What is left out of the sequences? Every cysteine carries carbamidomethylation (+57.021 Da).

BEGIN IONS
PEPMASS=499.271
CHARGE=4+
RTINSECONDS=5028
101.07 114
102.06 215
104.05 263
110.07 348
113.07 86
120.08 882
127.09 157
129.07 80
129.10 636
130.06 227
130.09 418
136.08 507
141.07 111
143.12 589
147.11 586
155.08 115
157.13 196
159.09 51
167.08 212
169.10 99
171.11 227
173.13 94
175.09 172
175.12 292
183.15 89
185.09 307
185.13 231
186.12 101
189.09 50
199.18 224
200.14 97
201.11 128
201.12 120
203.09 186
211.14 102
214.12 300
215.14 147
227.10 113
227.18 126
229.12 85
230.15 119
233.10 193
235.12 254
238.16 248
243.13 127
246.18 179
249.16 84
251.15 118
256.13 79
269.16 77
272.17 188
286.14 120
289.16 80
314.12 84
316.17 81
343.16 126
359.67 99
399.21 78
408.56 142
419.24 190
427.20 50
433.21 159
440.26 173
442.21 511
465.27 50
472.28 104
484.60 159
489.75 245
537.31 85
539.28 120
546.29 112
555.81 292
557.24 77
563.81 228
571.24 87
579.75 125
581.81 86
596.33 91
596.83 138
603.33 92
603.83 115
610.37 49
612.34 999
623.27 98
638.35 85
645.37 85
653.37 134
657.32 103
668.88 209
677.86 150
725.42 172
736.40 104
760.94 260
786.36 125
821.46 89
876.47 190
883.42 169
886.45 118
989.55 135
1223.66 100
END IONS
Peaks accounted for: [(147.11, "y1"), (246.18, "y2"), (610.37, "y5"), (876.47, "y7"), (989.55, "y8"), (563.81, "y9++"), (1223.66, "y10"), (612.34, "y10++"), (408.56, "y10+++"), (668.88, "y11++"), (725.42, "y12++"), (760.94, "y13++"), (214.12, "b2"), (343.16, "b3"), (129.10, "y1-H2O"), (130.09, "y1-NH3"), (603.33, "y10-H2O++"), (603.83, "y10-NH3++"), (186.12, "a2"), (316.17, "MAL internal"), (102.06, "E immonium"), (104.05, "M immonium"), (110.07, "H immonium")]
Interpretation: [Carbamyl]-GLEMALLPHLHEHNLVK (confidence 0.99)
Molecular formula: C89H144N26O24S
Monoisotopic mass: 1993.0568 Da
Intensity explained: 33%
Backbone bonds with an ion: 12 of 16
From protein: Conserved oligomeric Golgi complex subunit 7 (COG7, P83436)
Observed mass: 1993.055 Da
Residues the ladder does not order: G1-L2, H11-E12, H13-L15

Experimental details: Sample: Homo sapiens. Conditions of this sample: material: bladder tissue; method: LC-MS/MS, Q Exactive HF. Proteolysis was carried out with trypsin. Fragmentation mode: HCD.